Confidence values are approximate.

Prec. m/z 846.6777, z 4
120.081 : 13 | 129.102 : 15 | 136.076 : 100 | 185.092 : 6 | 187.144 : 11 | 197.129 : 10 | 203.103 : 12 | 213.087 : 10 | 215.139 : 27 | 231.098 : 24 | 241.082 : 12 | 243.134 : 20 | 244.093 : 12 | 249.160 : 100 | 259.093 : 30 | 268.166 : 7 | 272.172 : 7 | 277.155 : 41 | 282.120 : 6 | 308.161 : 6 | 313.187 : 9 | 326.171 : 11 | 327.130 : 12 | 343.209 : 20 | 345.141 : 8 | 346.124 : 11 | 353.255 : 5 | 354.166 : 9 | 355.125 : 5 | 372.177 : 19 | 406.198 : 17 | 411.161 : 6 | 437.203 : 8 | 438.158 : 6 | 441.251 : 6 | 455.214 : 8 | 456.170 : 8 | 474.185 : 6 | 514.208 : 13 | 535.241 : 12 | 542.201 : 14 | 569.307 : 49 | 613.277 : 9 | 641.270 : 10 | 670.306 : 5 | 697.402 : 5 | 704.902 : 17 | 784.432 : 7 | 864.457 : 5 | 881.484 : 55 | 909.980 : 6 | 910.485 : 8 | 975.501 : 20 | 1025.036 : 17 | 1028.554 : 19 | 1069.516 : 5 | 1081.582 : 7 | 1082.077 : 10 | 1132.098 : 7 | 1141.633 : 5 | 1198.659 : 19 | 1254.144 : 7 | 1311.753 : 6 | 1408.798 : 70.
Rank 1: YLEELTEDQTLVMESGHPLGLFPSKPEAPR, 99%
Formula: C151H235N37O49S | Monoisotopic mass: 3382.6755 Da | Precursor mass error: +1.8 ppm | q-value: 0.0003 | Protein: Urocanate hydratase (hutU, Q73JG9) | Protein's organism: Treponema denticola | Precursor neutral mass: 3382.682 Da | Residues whose order the peaks leave open: Y1-L2, L5-Q9, E14-H17, P26-E27, P29-R30
Ion assignments: 120.081 is imm(F) | 136.076 is imm(Y) | 185.092 is internal-PS | 187.144 is internal-LT-CO | 197.129 is internal-LT-H2O | 203.103 is internal-TE-CO | 213.087 is internal-TE-H2O | 215.139 is internal-LT | 231.098 is internal-TE | 241.082 is internal-EE-H2O | 243.134 is internal-LE | 244.093 is internal-DQ | 249.160 is a2 | 259.093 is internal-EE | 268.166 is internal-PLG | 272.172 is y2 | 277.155 is b2 | 282.120 is internal-SGH | 313.187 is internal-PSK | 327.130 is internal-DQT-H2O | 343.209 is y3 | 345.141 is internal-DQT | 346.124 is internal-TED | 354.166 is internal-LEE-H2O | 372.177 is internal-LEE | 406.198 is b3 | 411.161 is internal-ESGH | 474.185 is internal-TEDQ | 535.241 is b4 | 569.307 is y5 | 697.402 is y6 | 704.902 is y13(2+) | 784.432 is y7 | 864.457 is y8-NH3 | 881.484 is y8 | 909.980 is y17(2+) | 910.485 is y17(2+) iso1 | 975.501 is y18(2+) | 1025.036 is y19(2+) | 1028.554 is y9 | 1081.582 is y20(2+) | 1082.077 is y20(2+) iso1 | 1132.098 is y21(2+) | 1141.633 is y10 | 1198.659 is y11 | 1311.753 is y12 | 1408.798 is y13

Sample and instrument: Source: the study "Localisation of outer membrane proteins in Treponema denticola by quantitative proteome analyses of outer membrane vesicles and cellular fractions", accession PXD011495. The specimen is from Treponema denticola ATCC 35405. Experimental condition: strain: ATCC 35405. Proteolysis was carried out with trypsin. The fragmentation method was HCD, and the measurements were made on Q Exactive.